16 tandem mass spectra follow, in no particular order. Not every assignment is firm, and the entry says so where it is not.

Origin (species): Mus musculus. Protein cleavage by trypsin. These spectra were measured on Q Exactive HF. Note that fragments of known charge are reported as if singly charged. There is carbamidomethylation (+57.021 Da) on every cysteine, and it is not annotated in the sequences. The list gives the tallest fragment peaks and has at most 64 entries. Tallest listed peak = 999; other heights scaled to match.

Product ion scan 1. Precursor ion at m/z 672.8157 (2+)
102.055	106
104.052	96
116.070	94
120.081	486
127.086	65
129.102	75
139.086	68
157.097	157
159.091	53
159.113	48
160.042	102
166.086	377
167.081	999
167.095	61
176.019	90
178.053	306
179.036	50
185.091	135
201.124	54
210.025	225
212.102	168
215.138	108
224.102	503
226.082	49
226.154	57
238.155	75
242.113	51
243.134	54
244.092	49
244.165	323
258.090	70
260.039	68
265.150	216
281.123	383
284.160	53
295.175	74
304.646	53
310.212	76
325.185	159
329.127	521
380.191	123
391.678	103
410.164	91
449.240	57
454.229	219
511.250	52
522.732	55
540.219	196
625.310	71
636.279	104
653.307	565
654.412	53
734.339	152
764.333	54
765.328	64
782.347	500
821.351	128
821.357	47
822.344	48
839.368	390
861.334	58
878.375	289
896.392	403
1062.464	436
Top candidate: CPAPNLEGGPSVF (confidence 0.99)
Marked peaks:
ion	m/z
y1 +F	166.086
y2 +V	265.150
y4 +PS	449.240
b2 +CP	258.090
b3 +A	329.127
b5 +PN	540.219
b6 +L	653.307
b7 +E	782.347
b8 +G	839.368
b9 +G	896.392
b6-NH3	636.279
b7-H2O	764.333
b7-NH3	765.328
b8-H2O	821.357
b8-NH3	822.344
b9-H2O	878.375
b11-H2O	1062.464
a6	625.310
int. PS-CO	157.097
int. PS-H2O	167.081
int. PS	185.091
int. PN	212.102
int. LE-CO	215.138
int. GPS-H2O	224.102
int. EGG-H2O	226.082
int. GPS	242.113
int. LE	243.134
int. EGG	244.092
int. PSV	284.160
int. PNL	325.185
int. PAPN	380.191
int. PNLE	454.229
int. PNLEG	511.250
immonium E	102.055
immonium F	120.081

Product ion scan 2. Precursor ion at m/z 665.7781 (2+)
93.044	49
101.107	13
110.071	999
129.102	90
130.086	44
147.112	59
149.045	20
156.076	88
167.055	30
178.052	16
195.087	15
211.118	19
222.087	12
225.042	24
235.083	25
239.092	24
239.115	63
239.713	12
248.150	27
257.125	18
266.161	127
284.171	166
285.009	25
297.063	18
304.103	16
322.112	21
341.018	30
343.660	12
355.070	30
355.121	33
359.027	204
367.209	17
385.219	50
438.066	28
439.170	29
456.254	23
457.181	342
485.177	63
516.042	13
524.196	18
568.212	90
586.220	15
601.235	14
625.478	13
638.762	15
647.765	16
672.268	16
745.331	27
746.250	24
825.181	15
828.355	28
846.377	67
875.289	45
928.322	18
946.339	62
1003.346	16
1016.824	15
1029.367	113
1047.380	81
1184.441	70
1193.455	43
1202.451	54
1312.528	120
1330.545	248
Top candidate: HN[-17.0265]SYTCEATHK (confidence 0.70); or another sequence or form (confidence 0.30)
Marked peaks:
ion	m/z
y1 +K	147.112
y2 +H	284.171
y3 +T	385.219
y4 +A	456.254
y6 +CE	745.331
y7 +T	846.377
b2 +HN[-17.0265]	235.083
b3 +S	322.112
b4 +Y	485.177
b5 +T	586.220
b6 +C	746.250
b7 +E	875.289
b8 +A	946.339
b9 +T	1047.380
b9^2	524.196
b10 +H	1184.441
y1-H2O	129.102
y1-NH3	130.086
y2-H2O	266.161
y3-H2O	367.209
y7-H2O	828.355
b3-H2O	304.103
b5-H2O	568.212
b8-H2O	928.322
b9-H2O	1029.367
a4	457.181
precursor	1330.545
int. TH-CO	211.118
int. TH	239.115
immonium K	101.107
immonium H	110.071

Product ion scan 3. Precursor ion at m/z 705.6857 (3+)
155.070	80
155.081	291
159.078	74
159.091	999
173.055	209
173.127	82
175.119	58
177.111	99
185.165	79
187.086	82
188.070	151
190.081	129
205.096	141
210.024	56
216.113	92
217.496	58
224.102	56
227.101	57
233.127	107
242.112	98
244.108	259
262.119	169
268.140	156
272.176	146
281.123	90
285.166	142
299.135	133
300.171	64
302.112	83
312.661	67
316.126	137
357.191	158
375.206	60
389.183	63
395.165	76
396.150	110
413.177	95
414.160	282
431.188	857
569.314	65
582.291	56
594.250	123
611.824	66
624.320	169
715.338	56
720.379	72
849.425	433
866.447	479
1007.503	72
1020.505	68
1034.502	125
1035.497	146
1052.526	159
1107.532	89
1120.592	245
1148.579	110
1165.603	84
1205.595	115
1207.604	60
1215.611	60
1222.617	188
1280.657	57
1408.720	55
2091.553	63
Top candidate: QRPGQGLEWIGWIYPGSGN (confidence 0.99)
Marked peaks:
ion	m/z
y2 +GN	190.081
y5 +PGS	431.188
y6 +Y	594.250
b2 +QR	285.166
b6	624.320
b6^2	312.661
b8 +LE	866.447
b9 +W	1052.526
b10 +I	1165.603
b11 +G	1222.617
b11^2	611.824
b12 +W	1408.720
y2-NH3	173.055
y4-H2O	316.126
y5-H2O	413.177
y5-NH3	414.160
b2-NH3	268.140
b7-NH3	720.379
b8-NH3	849.425
b9-H2O	1034.502
b9-NH3	1035.497
b10-NH3	1148.579
b11-NH3	1205.595
int. PG	155.081
int. GW-CO	216.113
int. PGS-H2O	224.102
int. PGS	242.112
int. GW	244.108
int. WI-CO	272.176
int. PGSG	299.135
int. WI	300.171
int. WIG	357.191
int. PGQGLE	582.291
immonium W	159.091

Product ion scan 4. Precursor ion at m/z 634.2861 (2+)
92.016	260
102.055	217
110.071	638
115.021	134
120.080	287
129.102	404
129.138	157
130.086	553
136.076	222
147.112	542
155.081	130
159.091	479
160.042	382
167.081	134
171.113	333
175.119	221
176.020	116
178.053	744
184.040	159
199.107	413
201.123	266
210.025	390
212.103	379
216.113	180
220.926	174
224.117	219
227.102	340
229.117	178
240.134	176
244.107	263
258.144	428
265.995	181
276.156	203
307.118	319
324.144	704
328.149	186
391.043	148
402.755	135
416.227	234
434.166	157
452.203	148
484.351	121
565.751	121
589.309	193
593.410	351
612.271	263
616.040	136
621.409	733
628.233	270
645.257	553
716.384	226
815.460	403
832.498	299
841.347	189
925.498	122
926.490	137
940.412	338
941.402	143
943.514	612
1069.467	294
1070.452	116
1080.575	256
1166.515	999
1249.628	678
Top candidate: TPEVDDEALEK and a sodium ion in place of a proton (+21.982 Da), position not fixed by the fragments (confidence 0.90)
Marked peaks:
ion	m/z
y1 +K	147.112
y2 +E	276.156
y5 +EAL	589.309
y7 +D[+21.9819]D	841.347
y8 +V	940.412
y9 +E	1069.467
y10 +P	1166.515
b2 +TP	199.107
b3 +E	328.149
y1-H2O	129.102
y1-NH3	130.086
y2-H2O	258.144
a2	171.113
immonium E	102.055

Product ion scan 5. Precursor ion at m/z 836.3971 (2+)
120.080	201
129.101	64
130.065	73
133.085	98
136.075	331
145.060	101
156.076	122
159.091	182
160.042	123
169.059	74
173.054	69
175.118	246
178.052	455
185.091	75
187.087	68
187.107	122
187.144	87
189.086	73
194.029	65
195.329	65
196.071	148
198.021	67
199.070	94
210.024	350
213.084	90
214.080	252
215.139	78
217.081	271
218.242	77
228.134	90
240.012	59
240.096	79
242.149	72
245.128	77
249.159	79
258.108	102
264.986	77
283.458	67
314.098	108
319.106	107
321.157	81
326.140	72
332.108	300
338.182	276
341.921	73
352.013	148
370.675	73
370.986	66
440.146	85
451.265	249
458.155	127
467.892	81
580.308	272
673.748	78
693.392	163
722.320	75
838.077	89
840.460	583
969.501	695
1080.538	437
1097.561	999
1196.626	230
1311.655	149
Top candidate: GSSEDVQEFLEIYR (confidence 0.99)
Marked peaks:
ion	m/z
y1 +R	175.118
y2 +Y	338.182
y3 +I	451.265
y4 +E	580.308
y5 +L	693.392
y6 +F	840.460
y7 +E	969.501
y8 +Q	1097.561
y9 +V	1196.626
y10 +D	1311.655
b2 +GS	145.060
y2-NH3	321.157
y8-NH3	1080.538
b3-H2O	214.080
b5-H2O	458.155
int. SE-CO	189.086
int. SE-H2O	199.070
int. SE	217.081
int. VQ	228.134
int. QE-H2O	240.096
int. QE	258.108
int. SED-H2O	314.098
int. SED	332.108
immonium F	120.080
immonium Y	136.075

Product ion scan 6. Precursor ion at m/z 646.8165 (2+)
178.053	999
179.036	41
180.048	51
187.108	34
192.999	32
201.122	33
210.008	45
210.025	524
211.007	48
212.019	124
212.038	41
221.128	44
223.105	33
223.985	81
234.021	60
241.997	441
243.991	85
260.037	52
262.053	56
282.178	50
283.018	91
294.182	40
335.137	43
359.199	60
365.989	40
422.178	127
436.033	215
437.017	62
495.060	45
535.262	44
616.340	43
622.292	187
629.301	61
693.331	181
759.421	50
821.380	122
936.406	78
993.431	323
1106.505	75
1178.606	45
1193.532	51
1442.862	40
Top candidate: VSLGDQASISCR (confidence 0.99)
Marked peaks:
ion	m/z
y3 +SCR	422.178
y4 +I	535.262
y5 +S	622.292
y6 +A	693.331
y7 +Q	821.380
y8 +D	936.406
y9 +G	993.431
y10 +L	1106.505
y11 +S	1193.532
b2 +VS	187.108
b3-H2O	282.178

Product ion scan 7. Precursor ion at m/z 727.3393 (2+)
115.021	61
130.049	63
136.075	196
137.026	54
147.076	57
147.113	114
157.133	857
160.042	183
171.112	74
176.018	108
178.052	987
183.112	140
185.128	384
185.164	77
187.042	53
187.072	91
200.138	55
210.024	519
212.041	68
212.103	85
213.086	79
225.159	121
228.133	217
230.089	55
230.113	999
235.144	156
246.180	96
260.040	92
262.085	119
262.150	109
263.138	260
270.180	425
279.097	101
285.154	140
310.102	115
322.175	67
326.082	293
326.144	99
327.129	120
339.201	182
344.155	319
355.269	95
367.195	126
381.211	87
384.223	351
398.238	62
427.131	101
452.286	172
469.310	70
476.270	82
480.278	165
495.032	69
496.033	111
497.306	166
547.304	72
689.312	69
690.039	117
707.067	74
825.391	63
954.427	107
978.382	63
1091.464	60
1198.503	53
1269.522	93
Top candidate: AIADEEDYATEVK (confidence 0.90)
Marked peaks:
ion	m/z
y1 +K	147.113
y2 +V	246.180
y4 +TE	476.270
y5 +A	547.304
y7 +DY	825.391
y8 +E	954.427
y10 +DE	1198.503
y11 +A	1269.522
b2 +AI	185.128
a2	157.133
immonium Y	136.075

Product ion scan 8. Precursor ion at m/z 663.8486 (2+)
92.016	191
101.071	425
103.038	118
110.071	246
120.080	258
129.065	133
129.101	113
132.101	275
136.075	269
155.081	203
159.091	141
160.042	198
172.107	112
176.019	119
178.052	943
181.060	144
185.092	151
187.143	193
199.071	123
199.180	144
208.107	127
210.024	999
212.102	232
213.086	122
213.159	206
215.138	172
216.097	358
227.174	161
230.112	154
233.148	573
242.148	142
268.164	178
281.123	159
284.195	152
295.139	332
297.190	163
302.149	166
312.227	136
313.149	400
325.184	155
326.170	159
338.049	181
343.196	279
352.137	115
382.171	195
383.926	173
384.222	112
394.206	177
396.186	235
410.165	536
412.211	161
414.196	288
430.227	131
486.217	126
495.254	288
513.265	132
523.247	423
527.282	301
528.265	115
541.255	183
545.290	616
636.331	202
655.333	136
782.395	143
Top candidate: ESGPGILQPSQTL (confidence 0.90)
Marked peaks:
ion	m/z
y1 +L	132.101
y2 +T	233.148
y5 +PSQ	545.290
b6	541.255
b8 +LQ	782.395
y2-H2O	215.138
y3-H2O	343.196
y4-H2O	430.227
y5-H2O	527.282
y5-NH3	528.265
b2-H2O	199.071
b5-H2O	410.165
b6-H2O	523.247
b7-H2O	636.331
a6	513.265
precursor-NH3^2	655.333
int. GPG	212.102
int. PGI	268.164
int. GIL	284.195
int. QPS-H2O	295.139
int. QPS	313.149
int. GPGI	325.184
int. PSQT	414.196
immonium Q	101.071

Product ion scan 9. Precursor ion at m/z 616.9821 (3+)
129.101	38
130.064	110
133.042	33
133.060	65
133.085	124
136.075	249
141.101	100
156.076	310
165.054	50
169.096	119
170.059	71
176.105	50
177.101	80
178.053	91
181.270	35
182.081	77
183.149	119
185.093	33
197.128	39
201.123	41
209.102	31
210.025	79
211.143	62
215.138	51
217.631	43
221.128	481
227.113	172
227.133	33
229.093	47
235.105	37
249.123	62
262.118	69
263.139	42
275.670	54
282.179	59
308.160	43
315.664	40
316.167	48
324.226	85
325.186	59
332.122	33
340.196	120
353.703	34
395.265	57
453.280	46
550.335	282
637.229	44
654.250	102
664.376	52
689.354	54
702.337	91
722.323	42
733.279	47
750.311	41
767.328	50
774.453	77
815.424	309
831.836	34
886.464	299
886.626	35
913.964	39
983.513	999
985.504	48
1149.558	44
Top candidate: FDNNYLITGFNPILAH (confidence 0.99)
Marked peaks:
ion	m/z
y1 +H	156.076
y2 +A	227.113
y3 +L	340.196
y4 +I	453.280
y5 +P	550.335
y5^2	275.670
y6 +N	664.376
b5	654.250
b6 +L	767.328
y2-H2O	209.102
b5-NH3	637.229
b6-NH3	750.311
a2	235.105
int. PIL	324.226
int. NPI	325.186
int. PILA	395.265
immonium Y	136.075

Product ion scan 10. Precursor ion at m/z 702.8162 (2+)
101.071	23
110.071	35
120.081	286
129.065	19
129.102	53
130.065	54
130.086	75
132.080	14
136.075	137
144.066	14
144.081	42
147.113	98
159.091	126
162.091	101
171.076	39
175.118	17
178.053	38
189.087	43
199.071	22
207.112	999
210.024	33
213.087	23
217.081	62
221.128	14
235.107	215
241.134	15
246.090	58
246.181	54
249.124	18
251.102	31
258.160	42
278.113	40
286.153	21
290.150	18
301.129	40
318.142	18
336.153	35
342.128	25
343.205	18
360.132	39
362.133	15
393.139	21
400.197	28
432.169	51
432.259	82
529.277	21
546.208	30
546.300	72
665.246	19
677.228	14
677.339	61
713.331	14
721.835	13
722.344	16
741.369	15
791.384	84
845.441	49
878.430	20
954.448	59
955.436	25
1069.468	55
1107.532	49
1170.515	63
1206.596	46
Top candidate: SFTDYNMNWVK (confidence 0.99)
Marked peaks:
ion	m/z
y1 +K	147.113
y2 +V	246.181
y3 +W	432.259
y4 +N	546.300
y5 +M	677.339
y6 +N	791.384
y7 +Y	954.448
y8 +D	1069.468
y9 +T	1170.515
b2 +SF	235.107
b3 +T	336.153
y1-H2O	129.102
y1-NH3	130.086
y4-NH3	529.277
b3-H2O	318.142
a2	207.112
int. TD-CO	189.087
int. TD-H2O	199.071
int. TD	217.081
int. FT-CO	221.128
int. NM	246.090
int. FT	249.124
int. WV-CO	258.160
int. YN	278.113
int. WV	286.153
int. NW	301.129
int. NMN	360.132
int. DYN	393.139
int. NWV	400.197
int. MNW	432.169
int. NMNW	546.208
immonium F	120.081
immonium Y	136.075
immonium W	159.091

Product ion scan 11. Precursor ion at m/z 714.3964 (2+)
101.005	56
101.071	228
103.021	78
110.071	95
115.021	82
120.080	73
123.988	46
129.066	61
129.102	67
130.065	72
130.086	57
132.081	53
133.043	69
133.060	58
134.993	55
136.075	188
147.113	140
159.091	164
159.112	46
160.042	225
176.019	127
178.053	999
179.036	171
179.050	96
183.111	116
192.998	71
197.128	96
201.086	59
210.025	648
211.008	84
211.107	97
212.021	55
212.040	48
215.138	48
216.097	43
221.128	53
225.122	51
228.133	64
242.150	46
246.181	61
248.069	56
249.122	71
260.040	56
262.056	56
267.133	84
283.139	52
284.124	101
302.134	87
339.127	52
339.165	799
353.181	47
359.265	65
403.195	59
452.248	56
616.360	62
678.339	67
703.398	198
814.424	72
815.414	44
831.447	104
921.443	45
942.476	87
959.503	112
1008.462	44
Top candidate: QVQLQQSGAELVK (confidence 0.99)
Marked peaks:
ion	m/z
y1 +K	147.113
y2 +V	246.181
y3 +L	359.265
y6 +GAE	616.360
y7 +S	703.398
y8 +Q	831.447
y9 +Q	959.503
b2 +QV	228.133
y1-H2O	129.102
y1-NH3	130.086
y8-NH3	814.424
y9-NH3	942.476
b2-NH3	211.107
b3-NH3	339.165
b4-NH3	452.248
a1	101.071
int. SGA	216.097

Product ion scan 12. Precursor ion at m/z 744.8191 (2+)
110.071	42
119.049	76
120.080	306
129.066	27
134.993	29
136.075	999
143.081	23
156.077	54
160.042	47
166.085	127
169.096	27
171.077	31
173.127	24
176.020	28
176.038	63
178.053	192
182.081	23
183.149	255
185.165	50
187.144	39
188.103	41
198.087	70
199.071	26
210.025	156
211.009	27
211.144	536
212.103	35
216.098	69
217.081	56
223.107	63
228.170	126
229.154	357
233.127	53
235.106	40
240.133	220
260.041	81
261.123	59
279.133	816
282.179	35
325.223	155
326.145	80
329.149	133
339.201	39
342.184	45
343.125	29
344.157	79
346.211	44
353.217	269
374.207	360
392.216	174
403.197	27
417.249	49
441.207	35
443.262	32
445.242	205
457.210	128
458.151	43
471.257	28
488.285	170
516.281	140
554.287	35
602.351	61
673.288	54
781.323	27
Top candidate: NTQPIMDTDGSYF (confidence 0.85); or another sequence or form (confidence 0.15)
Marked peaks:
ion	m/z
y1 +F	166.085
y2 +Y	329.149
b2 +NT	216.098
b3 +Q	344.157
b4 +P	441.207
b5 +I	554.287
b2-H2O	198.087
b2-NH3	199.071
b3-H2O	326.145
a2	188.103
int. QPI	339.201
int. PIM	342.184
int. PIMD	457.210
int. PIMDTD	673.288
immonium F	120.080
immonium Y	136.075

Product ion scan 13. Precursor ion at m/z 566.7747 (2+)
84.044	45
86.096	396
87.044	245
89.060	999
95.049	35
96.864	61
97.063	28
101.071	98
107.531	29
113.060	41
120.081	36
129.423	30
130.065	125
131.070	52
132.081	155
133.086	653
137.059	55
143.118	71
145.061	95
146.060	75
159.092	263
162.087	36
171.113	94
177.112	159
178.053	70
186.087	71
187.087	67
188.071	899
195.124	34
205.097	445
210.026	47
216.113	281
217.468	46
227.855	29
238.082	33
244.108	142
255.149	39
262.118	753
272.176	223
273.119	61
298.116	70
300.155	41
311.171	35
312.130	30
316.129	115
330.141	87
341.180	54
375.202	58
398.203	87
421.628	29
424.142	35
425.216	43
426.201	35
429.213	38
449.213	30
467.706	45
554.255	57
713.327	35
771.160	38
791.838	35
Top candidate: SGQGLEWIGW (confidence 0.99)
Marked peaks:
ion	m/z
y1 +W	205.097
y2 +G	262.118
y3 +I	375.202
b2 +SG	145.061
b3 +Q	273.119
b4 +G	330.141
y1-H2O	187.087
y2-H2O	244.108
b4-H2O	312.130
b5-H2O	425.216
b5-NH3	426.201
b6-H2O	554.255
int. GLE	300.155
int. LEW	429.213
immonium E-H2O	84.044
immonium L/I	86.096
immonium Q	101.071
immonium W	159.092

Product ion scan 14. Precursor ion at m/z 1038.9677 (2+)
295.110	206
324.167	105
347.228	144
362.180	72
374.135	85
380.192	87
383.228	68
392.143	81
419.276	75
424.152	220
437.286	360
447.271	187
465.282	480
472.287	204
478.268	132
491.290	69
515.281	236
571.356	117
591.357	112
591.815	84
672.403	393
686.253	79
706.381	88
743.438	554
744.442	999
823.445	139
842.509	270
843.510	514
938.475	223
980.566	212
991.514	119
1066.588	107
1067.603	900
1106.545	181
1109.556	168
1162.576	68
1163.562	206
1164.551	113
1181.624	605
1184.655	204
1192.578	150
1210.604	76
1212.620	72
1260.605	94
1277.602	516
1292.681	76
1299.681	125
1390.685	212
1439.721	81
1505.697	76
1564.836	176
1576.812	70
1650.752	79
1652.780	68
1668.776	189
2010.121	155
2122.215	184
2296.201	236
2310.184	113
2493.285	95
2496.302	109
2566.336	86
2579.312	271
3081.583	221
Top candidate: YMEFDLNGN[+0.9840]GDIDIMSLK via the M+1 peak (confidence 0.90)
Marked peaks:
ion	m/z
y3 +SLK	347.228
y4 +M	478.268
y5 +I	591.357
y6 +D	706.381
y9 +GDI	991.514
y10 +N[+0.9840]	1106.545
y11 +G	1163.562
y12 +N	1277.602
y13 +L	1390.685
y14 +D	1505.697
y15 +F	1652.780
b2 +YM	295.110
b3 +E	424.152
b5 +FD	686.253

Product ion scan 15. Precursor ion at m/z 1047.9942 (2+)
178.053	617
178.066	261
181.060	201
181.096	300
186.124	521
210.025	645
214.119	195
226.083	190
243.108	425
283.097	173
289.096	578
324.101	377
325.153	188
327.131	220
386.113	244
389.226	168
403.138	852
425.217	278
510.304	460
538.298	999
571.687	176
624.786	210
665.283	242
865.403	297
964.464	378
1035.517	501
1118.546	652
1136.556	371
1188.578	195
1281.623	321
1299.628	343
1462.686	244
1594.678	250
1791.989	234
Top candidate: ISSLHPDDVATYYCQNVL (confidence 0.90)
Marked peaks:
ion	m/z
b5	538.298
b8 +PDD	865.403
b9 +V	964.464
b10 +A	1035.517
b11 +T	1136.556
b12 +Y	1299.628
b13 +Y	1462.686
b11-H2O	1118.546
b12-H2O	1281.623
a5	510.304
int. CQN	403.138
int. SSLH	425.217

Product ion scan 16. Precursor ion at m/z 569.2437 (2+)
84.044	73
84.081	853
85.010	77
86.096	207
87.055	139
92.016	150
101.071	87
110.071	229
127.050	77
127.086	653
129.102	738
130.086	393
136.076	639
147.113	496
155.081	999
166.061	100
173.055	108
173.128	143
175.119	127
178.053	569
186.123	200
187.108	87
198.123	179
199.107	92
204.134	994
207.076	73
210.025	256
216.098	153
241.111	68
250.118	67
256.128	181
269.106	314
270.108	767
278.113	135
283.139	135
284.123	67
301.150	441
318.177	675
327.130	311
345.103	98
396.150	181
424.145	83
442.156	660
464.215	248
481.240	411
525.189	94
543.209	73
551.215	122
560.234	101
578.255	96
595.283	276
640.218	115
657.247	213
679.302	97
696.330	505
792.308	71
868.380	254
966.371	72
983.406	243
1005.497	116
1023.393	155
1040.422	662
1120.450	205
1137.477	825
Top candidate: PGDGDTNYNGK (confidence 0.99)
Marked peaks:
ion	m/z
y1 +K	147.113
y2 +G	204.134
y3 +N	318.177
y4 +Y	481.240
y5 +N	595.283
y6 +T	696.330
y8 +GD	868.380
y9 +D	983.406
y10 +G	1040.422
b2 +PG	155.081
b3 +D	270.108
b4 +G	327.130
b5 +D	442.156
b6 +T	543.209
b7 +N	657.247
y1-H2O	129.102
y1-NH3	130.086
y2-H2O	186.123
y2-NH3	187.108
y3-NH3	301.150
y4-NH3	464.215
y5-NH3	578.255
y6-NH3	679.302
y9-NH3	966.371
y10-NH3	1023.393
b5-H2O	424.145
b6-H2O	525.189
b7-NH3	640.218
a2	127.086
precursor-H2O^2	560.234
precursor	1137.477
int. GD	173.055
int. TN	216.098
int. NY-CO	250.118
int. NY	278.113
int. GDGD	345.103
immonium K-NH3	84.081
immonium N	87.055
immonium Y	136.076